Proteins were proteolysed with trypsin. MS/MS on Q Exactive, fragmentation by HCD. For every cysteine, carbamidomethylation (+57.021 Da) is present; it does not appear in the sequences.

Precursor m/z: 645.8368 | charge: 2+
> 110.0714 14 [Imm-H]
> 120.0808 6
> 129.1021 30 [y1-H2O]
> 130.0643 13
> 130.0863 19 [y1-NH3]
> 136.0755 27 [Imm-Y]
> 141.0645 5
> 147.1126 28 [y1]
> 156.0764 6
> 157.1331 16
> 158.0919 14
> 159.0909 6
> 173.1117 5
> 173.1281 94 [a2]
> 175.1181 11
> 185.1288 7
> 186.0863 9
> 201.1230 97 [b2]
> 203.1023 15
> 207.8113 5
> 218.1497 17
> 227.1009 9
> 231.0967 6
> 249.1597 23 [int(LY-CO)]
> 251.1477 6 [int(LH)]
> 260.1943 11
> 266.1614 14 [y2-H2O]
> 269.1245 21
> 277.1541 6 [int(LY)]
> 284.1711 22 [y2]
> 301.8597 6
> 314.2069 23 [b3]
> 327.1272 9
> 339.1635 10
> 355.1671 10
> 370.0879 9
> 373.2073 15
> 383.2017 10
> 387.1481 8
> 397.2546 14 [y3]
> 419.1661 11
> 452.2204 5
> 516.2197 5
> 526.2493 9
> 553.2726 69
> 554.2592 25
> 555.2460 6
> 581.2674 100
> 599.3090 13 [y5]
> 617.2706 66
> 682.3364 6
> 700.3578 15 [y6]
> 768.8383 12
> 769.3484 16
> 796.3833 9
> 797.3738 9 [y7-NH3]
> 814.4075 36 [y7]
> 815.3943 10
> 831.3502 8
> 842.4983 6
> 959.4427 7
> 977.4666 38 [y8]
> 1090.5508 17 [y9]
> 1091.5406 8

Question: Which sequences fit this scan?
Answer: SLLYNTSDLHK, probability 0.99

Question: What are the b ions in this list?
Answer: b2 and b3.

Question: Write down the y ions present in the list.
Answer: y1, y2, y3, y5, y6, y7, y8 and y9.

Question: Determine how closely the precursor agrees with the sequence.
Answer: The error is -1.9 ppm relative to the theoretical m/z of 645.8381.